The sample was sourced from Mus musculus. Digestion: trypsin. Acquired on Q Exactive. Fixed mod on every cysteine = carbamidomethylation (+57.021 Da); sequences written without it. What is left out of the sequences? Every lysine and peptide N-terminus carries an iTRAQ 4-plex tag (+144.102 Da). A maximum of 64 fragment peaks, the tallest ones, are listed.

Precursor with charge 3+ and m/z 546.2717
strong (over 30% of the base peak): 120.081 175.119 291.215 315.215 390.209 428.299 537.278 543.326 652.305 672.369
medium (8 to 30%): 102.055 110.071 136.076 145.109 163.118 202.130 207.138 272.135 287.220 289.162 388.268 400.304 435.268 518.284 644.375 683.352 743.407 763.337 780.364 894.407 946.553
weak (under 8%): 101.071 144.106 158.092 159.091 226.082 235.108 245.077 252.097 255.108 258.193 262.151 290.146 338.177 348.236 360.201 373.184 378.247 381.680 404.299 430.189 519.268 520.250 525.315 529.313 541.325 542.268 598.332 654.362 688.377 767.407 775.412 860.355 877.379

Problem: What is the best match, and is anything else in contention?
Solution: GLIDEANQDFTNR (confident, 99%)

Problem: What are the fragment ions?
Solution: imm(Q) 101.07 | imm(E) 102.06 | imm(F) 120.08 | intact tag 145.11 | y1-NH3 158.09 | y1 175.12 | b1 202.13 | internal DE 245.08 | y2-NH3 272.14 | a2 287.22 | y2 289.16 | b2 315.22 | y3-NH3 373.18 | y6-H2O^2 381.68 | y3 390.21 | a3 400.30 | b3 428.30 | y4-H2O 519.27 | y4-NH3 520.25 | b4-H2O 525.32 | y4 537.28 | b4 543.33 | a5 644.38 | y5 652.31 | b5-H2O 654.36 | b5 672.37 | b6 743.41 | y6-NH3 763.34 | y6 780.36 | y7-NH3 877.38 | y7 894.41

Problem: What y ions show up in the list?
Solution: y1, y2, y3, y4, y5, y6 and y7.

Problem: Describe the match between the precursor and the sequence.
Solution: -2.5 ppm, based on a calculated m/z of 546.2731.